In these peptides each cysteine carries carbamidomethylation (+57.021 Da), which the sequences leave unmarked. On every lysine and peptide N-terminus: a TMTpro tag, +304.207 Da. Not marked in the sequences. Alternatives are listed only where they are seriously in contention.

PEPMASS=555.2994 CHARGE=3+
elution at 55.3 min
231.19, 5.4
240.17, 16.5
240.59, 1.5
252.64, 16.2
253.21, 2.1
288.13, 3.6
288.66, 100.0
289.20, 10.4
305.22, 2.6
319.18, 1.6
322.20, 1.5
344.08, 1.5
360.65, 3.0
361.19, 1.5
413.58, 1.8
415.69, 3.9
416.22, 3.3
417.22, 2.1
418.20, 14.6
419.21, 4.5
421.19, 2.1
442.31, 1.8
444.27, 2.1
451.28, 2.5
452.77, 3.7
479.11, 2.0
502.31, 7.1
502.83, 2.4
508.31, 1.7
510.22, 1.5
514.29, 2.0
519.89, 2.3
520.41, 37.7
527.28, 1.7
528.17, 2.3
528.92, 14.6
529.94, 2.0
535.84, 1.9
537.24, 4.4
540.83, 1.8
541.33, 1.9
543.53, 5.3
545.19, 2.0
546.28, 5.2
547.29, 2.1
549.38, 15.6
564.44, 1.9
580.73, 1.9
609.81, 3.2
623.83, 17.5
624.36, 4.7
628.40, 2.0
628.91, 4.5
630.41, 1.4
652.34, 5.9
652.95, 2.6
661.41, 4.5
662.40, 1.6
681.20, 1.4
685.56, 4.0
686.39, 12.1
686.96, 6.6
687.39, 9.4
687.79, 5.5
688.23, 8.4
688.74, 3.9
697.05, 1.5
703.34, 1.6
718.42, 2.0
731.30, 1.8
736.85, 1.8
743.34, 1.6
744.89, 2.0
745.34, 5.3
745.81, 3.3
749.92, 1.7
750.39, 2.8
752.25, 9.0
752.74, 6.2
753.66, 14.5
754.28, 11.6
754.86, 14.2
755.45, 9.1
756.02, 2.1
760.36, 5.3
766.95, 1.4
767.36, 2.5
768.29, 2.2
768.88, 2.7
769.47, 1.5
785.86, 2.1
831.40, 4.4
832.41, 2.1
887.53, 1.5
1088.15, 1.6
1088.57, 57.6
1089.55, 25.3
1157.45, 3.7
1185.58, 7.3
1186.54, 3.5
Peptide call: RDGSLAVNEGWR
Estimated probability: 0.99
Modifications: only the fixed ones
Elemental formula: C65[13C]7H115N21[15N]2O22
Monoisotopic mass: 1662.8763 Da
Precursor mass error: +0.1 ppm
Intensity explained: 42%
Cleavages seen: 6 of 11
Protein match: non-specific serine/threonine protein kinase (KY5_2389c, A0A291Q7F2)
Location: 753-764
Species: Streptomyces formicae
Precursor neutral mass: 1662.876 Da
Annotated peaks: b2(2+) = 288.66; y7(2+) = 416.22; y3 = 418.20; y3+i = 419.21; b6(2+) = 452.77; b7(2+) = 502.31; p-H2O(3+) = 549.38; b9(2+) = 623.83; b10(2+) = 652.34; y5 = 661.41; y5+i = 662.40; y6 = 760.36; y7 = 831.40; y7+i = 832.41; y10 = 1088.57; y10+i = 1089.55

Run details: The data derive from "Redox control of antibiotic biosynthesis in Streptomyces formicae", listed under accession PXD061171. The sample was sourced from Streptomyces formicae. Conditions of this sample: material: whole-cell biomass; medium: SFM agar; time: 5 days growth. The proteins had been digested by trypsin. The measurements used Orbitrap Eclipse as the mass spectrometer and CID for fragmentation. Fragment m/z values are accurate only to about 0.5.